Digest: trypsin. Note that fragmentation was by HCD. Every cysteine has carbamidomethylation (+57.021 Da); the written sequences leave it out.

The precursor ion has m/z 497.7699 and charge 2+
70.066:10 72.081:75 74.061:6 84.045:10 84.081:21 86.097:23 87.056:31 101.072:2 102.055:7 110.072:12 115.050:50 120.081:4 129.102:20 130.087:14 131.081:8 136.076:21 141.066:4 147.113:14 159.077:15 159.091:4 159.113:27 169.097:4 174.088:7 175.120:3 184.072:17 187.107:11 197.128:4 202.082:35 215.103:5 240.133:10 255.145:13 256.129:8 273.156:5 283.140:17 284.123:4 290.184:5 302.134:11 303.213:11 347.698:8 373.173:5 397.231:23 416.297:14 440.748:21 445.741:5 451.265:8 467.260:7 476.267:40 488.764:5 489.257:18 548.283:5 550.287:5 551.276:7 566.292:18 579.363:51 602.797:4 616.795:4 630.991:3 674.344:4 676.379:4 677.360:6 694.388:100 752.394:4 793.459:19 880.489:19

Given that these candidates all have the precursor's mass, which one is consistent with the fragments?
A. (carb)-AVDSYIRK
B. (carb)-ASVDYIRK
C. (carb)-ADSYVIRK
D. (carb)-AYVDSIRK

Pick B, (carb)-ASVDYIRK.

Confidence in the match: very strong
Ion assignments:
* 72.08 = Imm-V
* 84.08 = Imm-K-NH3
* 86.10 = Imm-L/I
* 87.06 = a1
* 115.05 = b1
* 129.10 = y1-H2O
* 130.09 = y1-NH3
* 136.08 = Imm-Y
* 147.11 = y1
* 159.11 = internal SV-CO
* 169.10 = internal SV-H2O
* 174.09 = a2
* 184.07 = b2-H2O
* 187.11 = internal SV
* 202.08 = b2
* 215.10 = internal VD
* 273.16 = a3
* 283.14 = b3-H2O
* 284.12 = internal SVD-H2O
* 290.18 = y4^2
* 302.13 = internal SVD
* 303.21 = y2
* 347.70 = y5^2
* 397.23 = y6^2
* 416.30 = y3
* 440.75 = y7^2
* 488.76 = p-H2O^2
* 489.26 = p-NH3^2
* 548.28 = internal DYIR
* 579.36 = y4
* 676.38 = y5-H2O
* 677.36 = y5-NH3
* 694.39 = y5
* 793.46 = y6
* 880.49 = y7